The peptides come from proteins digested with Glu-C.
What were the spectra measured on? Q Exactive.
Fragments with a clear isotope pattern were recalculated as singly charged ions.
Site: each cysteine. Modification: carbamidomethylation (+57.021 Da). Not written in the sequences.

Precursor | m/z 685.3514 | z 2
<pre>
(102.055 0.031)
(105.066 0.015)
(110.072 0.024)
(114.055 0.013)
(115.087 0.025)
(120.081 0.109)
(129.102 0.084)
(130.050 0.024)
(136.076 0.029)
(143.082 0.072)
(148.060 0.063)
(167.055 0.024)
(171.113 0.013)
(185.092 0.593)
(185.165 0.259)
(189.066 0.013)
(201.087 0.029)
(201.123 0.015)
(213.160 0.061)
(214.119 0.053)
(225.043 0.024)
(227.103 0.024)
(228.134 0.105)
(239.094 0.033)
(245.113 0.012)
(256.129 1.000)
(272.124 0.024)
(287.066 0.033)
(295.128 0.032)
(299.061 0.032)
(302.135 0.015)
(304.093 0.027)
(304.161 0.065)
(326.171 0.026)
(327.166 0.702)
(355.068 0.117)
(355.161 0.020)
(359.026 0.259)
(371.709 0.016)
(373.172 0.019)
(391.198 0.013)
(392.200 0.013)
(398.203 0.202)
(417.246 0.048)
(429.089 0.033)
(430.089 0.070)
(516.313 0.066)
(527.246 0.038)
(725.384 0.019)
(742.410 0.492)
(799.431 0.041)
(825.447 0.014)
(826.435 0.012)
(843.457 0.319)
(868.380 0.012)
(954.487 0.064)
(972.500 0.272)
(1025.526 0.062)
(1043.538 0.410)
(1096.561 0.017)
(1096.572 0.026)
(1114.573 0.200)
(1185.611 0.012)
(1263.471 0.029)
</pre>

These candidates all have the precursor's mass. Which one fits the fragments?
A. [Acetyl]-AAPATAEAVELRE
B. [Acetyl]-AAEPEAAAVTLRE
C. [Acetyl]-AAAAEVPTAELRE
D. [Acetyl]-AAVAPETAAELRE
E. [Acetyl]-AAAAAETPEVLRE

Candidate E, [Acetyl]-AAAAAETPEVLRE. Series b and y, matched ions: 6 for A, 6 for B, 10 for C, 6 for D and 17 for E.

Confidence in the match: 0.99
Identified fragments:
y1: 148.06
y2: 304.16
y3: 417.25
y4: 516.31
y6: 742.41
y6^2+: 371.71
y7: 843.46
y8: 972.50
y9: 1043.54
y10: 1114.57
y11: 1185.61
b1: 114.06
b2: 185.09
b3: 256.13
b4: 327.17
b5: 398.20
b6: 527.25
y1-H2O: 130.05
y6-NH3: 725.38
y7-H2O: 825.45
y7-NH3: 826.44
y8-H2O: 954.49
y9-H2O: 1025.53
y10-H2O: 1096.56
a3: 228.13
AA-CO internal: 115.09
AA internal: 143.08
VL-CO internal: 185.17
AE internal: 201.09
VL internal: 213.16
AAA internal: 214.12
PE internal: 227.10
AAE internal: 272.12
AET internal: 302.14
PEV internal: 326.17
AAET internal: 373.17
E immonium: 102.06